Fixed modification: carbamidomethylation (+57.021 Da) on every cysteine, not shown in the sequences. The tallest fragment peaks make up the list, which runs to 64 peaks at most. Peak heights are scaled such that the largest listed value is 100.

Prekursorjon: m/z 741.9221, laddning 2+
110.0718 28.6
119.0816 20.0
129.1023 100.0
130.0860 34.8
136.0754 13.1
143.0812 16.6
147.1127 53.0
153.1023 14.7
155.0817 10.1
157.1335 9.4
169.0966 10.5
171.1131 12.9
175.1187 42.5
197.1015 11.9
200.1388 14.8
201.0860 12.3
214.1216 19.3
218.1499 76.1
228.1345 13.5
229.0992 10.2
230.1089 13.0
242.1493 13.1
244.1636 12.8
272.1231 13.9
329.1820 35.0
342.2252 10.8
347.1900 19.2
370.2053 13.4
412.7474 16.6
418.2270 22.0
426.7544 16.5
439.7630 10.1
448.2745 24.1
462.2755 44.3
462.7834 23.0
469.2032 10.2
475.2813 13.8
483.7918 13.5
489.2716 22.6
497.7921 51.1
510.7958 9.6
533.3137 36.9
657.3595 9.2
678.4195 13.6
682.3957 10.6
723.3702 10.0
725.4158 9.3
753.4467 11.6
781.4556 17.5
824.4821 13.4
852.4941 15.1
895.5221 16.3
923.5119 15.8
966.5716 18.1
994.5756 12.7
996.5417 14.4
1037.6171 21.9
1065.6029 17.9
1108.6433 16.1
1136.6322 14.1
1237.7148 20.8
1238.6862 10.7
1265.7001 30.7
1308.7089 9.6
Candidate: GRKPGSVVAAAAAEAK
Probability: 0.99
Also possible: none in contention
Mods: none; Chemical formula: C63H111N21O20; Mass error: -1.2 ppm; Protein's organism: Mus musculus
Labelled peaks:
- 147.1127: y1
- 218.1499: y2
- 347.1900: y3
- 418.2270: y4
- 489.2716: y5
- 342.2252: b3
- 682.3957: b7
- 781.4556: b8
- 852.4941: b9
- 426.7544: b9++
- 462.2755: b10++
- 994.5756: b11
- 497.7921: b11++
- 1065.6029: b12
- 533.3137: b12++
- 1136.6322: b13
- 1265.7001: b14
- 129.1023: y1-H2O
- 130.0860: y1-NH3
- 200.1388: y2-H2O
- 329.1820: y3-H2O
- 197.1015: b2-NH3
- 1037.6171: a12
- 143.0812: internal AA
- 155.0817: internal PG
- 171.1131: internal VA
- 201.0860: internal AE
- 242.1493: internal VAA
- 272.1231: internal AAE
- 370.2053: internal KPGS

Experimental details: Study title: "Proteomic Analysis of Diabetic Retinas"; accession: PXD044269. The biological source of the sample is Mus musculus. Experimental condition: strain: C57BL/6J; material: retina; extract: global proteome (no glycan enrichment). Peptides were generated by digestion with trypsin. Instrument: LTQ Orbitrap Velos, HCD.